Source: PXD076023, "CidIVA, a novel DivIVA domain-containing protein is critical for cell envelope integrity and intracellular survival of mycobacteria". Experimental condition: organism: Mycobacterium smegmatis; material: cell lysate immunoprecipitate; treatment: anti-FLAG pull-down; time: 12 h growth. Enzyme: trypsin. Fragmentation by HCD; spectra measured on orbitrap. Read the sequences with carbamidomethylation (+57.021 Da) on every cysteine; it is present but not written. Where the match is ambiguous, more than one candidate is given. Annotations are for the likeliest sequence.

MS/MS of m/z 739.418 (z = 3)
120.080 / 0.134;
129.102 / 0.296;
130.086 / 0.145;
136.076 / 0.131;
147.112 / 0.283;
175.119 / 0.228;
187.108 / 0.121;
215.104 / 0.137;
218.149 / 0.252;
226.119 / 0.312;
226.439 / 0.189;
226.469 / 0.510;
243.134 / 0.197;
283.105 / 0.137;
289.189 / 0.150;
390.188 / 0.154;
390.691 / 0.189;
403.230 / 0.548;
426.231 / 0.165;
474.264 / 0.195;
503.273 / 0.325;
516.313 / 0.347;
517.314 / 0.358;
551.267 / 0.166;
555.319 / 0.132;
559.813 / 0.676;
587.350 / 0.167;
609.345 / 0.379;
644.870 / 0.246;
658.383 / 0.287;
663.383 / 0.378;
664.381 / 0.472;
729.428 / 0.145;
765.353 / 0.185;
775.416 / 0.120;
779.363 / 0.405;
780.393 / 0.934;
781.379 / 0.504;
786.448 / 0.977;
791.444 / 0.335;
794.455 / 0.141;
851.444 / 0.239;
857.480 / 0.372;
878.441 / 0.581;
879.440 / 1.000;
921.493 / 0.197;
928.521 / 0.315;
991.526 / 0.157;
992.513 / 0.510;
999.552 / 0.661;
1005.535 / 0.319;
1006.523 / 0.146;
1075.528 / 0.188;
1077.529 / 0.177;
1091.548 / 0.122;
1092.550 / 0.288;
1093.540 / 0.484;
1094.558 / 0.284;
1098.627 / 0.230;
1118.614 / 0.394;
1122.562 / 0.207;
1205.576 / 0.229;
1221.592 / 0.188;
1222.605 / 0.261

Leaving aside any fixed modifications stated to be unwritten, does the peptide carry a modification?
No, none to report.

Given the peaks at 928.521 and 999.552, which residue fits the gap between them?
The separation is 71.031, consistent with alanine (A) at residue mass 71.037.

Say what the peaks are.
- y1, 175.119
- y4, 474.264
- b6, 555.319
- y5, 587.350
- y6, 658.383
- PQPQLV internal, 663.383
- y7, 729.428
- y8, 786.448
- y9, 857.480
- y10, 928.521
- y11, 999.552
- b10, 1005.535
- y12, 1098.627
- b11, 1118.614

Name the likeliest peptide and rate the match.
APVVTSPQPQLVAAAGAALLADR
Probability: 98%

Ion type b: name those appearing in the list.
b6, b10 and b11.